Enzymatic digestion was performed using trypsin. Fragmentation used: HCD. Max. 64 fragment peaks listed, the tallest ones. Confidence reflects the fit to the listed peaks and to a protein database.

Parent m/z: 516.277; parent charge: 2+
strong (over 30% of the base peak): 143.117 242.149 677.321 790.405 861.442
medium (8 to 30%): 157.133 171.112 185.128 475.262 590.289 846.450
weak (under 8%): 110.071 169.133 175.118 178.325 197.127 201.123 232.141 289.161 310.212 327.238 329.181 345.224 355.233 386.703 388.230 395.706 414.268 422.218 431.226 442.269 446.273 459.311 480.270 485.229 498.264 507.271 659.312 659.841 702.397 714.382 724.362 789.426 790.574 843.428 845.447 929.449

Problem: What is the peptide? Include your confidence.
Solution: GIAISDSVGGR
ID confidence: 99%
Could also be: none

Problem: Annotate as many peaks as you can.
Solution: {"677.321": "y7+", "861.442": "y9+", "242.149": "b3+", "143.117": "a2+", "790.405": "y8+", "157.133": "int IA-CO", "171.112": "b2+", "590.289": "y6+", "475.262": "y5+", "185.128": "int IA", "507.271": "p-H2O++", "327.238": "a4+", "289.161": "y3+", "355.233": "b4+", "175.118": "y1+", "388.230": "y4+", "659.312": "y7-H2O+", "422.218": "y9-H2O++", "395.706": "y8++", "201.123": "int IS", "431.226": "y9++", "843.428": "y9-H2O+", "442.269": "b5+", "414.268": "a5+", "386.703": "y8-H2O++", "232.141": "y2+"}